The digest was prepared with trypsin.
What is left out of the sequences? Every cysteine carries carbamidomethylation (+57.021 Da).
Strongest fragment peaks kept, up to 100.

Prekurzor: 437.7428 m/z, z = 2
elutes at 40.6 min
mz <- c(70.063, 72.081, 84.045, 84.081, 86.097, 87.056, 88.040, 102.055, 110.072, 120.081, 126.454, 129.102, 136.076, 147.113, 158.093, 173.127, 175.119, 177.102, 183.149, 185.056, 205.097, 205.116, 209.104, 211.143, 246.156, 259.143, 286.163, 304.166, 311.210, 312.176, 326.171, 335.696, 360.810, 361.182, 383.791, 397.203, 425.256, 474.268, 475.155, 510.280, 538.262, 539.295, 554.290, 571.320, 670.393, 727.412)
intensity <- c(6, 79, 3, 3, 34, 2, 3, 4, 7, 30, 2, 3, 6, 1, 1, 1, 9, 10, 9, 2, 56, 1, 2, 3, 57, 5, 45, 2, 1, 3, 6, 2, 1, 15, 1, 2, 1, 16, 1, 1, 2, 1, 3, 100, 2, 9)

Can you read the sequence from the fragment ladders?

Precursor neutral mass is 873.471 Da (m/z 437.7428, charge state 2+).

y ladder, starting at 19.018 for water plus a proton, read from the C-terminus:
y1 175.119: +156.101 = R
y2 246.156: +71.037 = A
y3 361.182: +115.026 = D
y4 474.268: +113.086 = L/I
y5 571.320: +97.052 = P
y6 670.393: +99.073 = V
y7 727.412: +57.019 = G
MH+ exceeds the last y ion by 147.07, corresponding to F

Starting from a proton (1.007), the b series reads from the N-terminus:
b2 205.097: +204.090 = a gap (could be F + G, in either order)
b3 304.166: +99.069 = V

Peptide: FGVPLDAR | calculated mass: 873.471 Da. Caveat: nothing in these steps tells L from I.

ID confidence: 99%
Explained peaks:
- imm. P, 70.063
- imm. V, 72.081
- imm. L/I, 86.097
- imm. D, 88.040
- imm. F, 120.081
- y1-17, 158.093
- y1, 175.119
- a2, 177.102
- internal PL-28, 183.149
- b2, 205.097
- internal PL, 211.143
- y2, 246.156
- y5^2, 286.163
- b3, 304.166
- internal PLD, 326.171
- y6^2, 335.696
- y3, 361.182
- y4, 474.268
- y5-17, 554.290
- y5, 571.320
- y6, 670.393
- y7, 727.412